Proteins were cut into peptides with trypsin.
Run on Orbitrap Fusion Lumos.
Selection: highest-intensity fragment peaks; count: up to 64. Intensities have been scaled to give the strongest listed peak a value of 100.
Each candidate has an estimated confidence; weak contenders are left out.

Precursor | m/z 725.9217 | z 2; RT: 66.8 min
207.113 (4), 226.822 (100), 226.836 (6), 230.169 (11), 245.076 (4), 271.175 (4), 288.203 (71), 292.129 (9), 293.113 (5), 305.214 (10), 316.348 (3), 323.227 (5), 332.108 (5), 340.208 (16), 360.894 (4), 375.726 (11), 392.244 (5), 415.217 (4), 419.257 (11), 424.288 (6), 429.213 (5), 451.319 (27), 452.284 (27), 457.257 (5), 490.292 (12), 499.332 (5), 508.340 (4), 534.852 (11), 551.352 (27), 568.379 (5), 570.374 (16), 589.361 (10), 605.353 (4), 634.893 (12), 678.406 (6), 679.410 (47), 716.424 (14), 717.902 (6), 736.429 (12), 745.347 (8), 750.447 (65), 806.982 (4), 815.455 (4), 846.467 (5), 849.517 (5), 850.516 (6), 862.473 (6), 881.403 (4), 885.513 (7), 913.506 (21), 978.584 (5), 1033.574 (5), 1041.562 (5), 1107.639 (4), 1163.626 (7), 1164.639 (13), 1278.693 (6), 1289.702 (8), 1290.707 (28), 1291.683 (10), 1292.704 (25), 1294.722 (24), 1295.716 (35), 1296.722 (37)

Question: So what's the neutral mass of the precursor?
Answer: The m/z less the proton mass (1.00728), all multiplied by 2, is 1449.829 Da.

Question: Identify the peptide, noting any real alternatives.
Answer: {"[+304.2071]-NAVFIQADLR": "high, 98%"}

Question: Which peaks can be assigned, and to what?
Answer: 271.175 (y2-17), 288.203 (y2), 305.214 (tag ion), 419.257 (b1), 490.292 (b2), 589.361 (b3), 736.429 (b4), 849.517 (b5), 862.473 (y7), 1163.626 (b8)

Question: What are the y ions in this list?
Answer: y2 and y7.